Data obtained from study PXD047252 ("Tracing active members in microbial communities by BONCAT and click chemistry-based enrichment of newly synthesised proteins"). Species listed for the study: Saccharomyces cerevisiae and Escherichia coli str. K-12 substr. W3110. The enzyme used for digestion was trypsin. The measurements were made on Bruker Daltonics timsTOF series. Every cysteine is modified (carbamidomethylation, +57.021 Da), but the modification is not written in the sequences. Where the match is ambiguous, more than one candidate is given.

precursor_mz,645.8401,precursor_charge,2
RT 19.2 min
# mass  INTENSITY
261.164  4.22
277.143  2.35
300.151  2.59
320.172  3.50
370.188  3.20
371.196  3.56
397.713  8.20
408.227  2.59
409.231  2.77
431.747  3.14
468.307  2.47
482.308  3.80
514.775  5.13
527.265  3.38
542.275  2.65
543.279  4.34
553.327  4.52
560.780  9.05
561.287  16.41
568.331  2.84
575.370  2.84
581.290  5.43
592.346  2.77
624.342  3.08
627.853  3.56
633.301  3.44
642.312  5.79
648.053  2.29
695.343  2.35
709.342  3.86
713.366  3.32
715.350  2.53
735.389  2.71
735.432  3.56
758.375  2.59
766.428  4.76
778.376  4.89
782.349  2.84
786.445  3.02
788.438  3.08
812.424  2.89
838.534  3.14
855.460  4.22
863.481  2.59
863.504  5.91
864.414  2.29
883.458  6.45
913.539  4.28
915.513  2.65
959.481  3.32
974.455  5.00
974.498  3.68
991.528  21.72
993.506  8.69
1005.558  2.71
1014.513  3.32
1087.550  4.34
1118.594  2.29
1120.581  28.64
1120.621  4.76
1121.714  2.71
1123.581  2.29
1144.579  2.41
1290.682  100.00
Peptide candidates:
- AVEEGARVAFGGK (confident, 99%)
Mods: none; Elemental formula: C56H91N17O18; Mass error: -5.5 ppm; Backbone bonds with an ion: 8 of 12; Precursor neutral mass: 1289.666 Da
Peak labels:
408.23	y4
431.75	y9^2
991.53	y10
1120.58	y11
560.78	y11^2
300.15	b3
713.37	b7
812.42	b8
883.46	b9
1087.55	b11
1144.58	b12
788.44	y8-NH3
974.50	y10-NH3
695.34	b7-H2O
397.71	b8-H2O^2
855.46	a9
1290.68	prec